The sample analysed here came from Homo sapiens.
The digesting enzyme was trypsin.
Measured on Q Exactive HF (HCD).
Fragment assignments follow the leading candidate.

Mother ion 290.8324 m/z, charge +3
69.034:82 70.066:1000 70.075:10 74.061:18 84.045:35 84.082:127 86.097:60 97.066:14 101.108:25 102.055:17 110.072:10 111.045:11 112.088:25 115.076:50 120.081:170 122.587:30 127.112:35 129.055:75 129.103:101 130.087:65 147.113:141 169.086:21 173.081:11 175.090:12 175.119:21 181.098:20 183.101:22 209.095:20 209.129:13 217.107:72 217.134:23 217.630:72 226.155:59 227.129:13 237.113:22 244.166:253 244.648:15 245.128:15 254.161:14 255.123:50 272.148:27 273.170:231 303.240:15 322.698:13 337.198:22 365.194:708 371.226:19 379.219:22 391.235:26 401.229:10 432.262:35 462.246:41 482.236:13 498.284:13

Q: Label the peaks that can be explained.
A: 147.11 is y1 +K, 74.06 is y1^2, 244.17 is y2 +P, 122.59 is y2^2, 391.24 is y3 +F, 244.65 is y4^2 +P, 322.70 is y5^2 +R, 371.23 is y6^2 +P, 129.10 is y1-H2O, 130.09 is y1-NH3, 226.16 is y2-H2O, 209.10 is b2-H2O, 365.19 is b3-H2O, 183.10 is b3-H2O^2, 462.25 is b4-H2O, 102.06 is a1, 217.13 is int PF-CO, 245.13 is int PF, 254.16 is int PR, 401.23 is int RPF, 498.28 is int PRPF, 70.07 is imm. P, 84.05 is imm. E-H2O, 84.08 is imm. K-NH3, 101.11 is imm. K, 112.09 is imm. R-NH3, 120.08 is imm. F

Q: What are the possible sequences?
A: EPRPFPK
P(correct): 0.99
Runners-up: nothing close